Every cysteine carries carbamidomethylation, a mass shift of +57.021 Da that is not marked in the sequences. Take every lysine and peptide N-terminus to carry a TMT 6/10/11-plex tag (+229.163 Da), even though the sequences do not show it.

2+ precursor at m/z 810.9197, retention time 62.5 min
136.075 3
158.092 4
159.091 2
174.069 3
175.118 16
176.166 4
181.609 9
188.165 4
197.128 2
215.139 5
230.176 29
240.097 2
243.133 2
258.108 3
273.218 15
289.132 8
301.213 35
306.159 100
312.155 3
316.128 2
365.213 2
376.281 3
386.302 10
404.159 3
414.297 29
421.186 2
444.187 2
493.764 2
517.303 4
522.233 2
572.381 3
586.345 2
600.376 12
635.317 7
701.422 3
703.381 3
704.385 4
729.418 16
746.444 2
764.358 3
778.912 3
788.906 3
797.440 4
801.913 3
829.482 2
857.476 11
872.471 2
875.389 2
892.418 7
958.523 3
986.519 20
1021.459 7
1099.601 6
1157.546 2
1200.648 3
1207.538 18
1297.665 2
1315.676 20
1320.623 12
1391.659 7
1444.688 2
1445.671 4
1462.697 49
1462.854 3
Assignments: 175.12 y1; 306.16 y2; 421.19 y3; 522.23 y4; 635.32 y5; 764.36 y6; 892.42 y7; 1021.46 y8; 1207.54 y9; 1320.62 y10; 600.38 b3; 729.42 b4; 857.48 b5; 986.52 b6; 1099.60 b7; 1200.65 b8; 1315.68 b9; 158.09 y1-NH3; 289.13 y2-NH3; 404.16 y3-NH3; 875.39 y7-NH3; 1297.67 b9-H2O; 572.38 a3; 701.42 a4; 958.52 a6; 801.91 precursor-H2O++; 197.13 internal LT-H2O; 215.14 internal LT; 240.10 internal EQ-H2O; 243.13 internal EL; 258.11 internal EQ; 316.13 internal WE; 444.19 internal WEQ; 159.09 immonium W
ID: AIWEQELTDMR (prob. 0.99)
PTMs: only the fixed ones | Formula: C68[13C]4H114N17[15N]O22S | Calculated mass: 1619.8180 Da | Precursor mass error: +4.2 ppm | Explained intensity: 56% | Bonds covered: 10 of 10 | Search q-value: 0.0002 | From protein: Aspartate aminotransferase (aspC, P00509) | Residues: 305-315 | Observed mass: 1619.825 Da | Stretches of unproven order: none

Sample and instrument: The sample was prepared from Escherichia coli. Conditions of this sample: strain: DH5-alpha; material: cell lysate digest; medium: LB broth. Protein digestion was performed with trypsin. Mass spectrometer Orbitrap Fusion, fragmentation HCD.